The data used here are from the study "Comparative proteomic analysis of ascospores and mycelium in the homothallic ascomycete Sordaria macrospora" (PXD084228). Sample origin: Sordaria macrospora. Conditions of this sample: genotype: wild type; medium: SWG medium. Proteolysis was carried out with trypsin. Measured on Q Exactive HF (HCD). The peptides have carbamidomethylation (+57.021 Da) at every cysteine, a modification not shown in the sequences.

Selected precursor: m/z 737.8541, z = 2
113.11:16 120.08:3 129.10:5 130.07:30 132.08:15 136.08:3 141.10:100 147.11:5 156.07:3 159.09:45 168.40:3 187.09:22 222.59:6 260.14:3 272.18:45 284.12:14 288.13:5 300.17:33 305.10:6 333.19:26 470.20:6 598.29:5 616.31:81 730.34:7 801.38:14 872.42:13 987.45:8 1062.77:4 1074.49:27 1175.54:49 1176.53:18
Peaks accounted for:
m/z 616.31: y5
m/z 1175.54: y11
m/z 272.18: a2
m/z 159.09: immonium W
m/z 300.17: b2
m/z 1074.49: y10
m/z 333.19: y2
m/z 801.38: y7
m/z 284.12: int(PGE)
m/z 872.42: y8
m/z 987.45: y9
m/z 730.34: y6
m/z 470.20: int(PGEW)
m/z 598.29: y5-18
m/z 129.10: y1-18
m/z 147.11: y1
Match: IWTSDAANPGEWK
Chance of being right: 99%
Modified residues: none; Protein match: Protein transport protein SEC13 (SMACR_00646, A0A8S8ZSZ9); Protein positions: 242-254; Taxon: Sordaria macrospora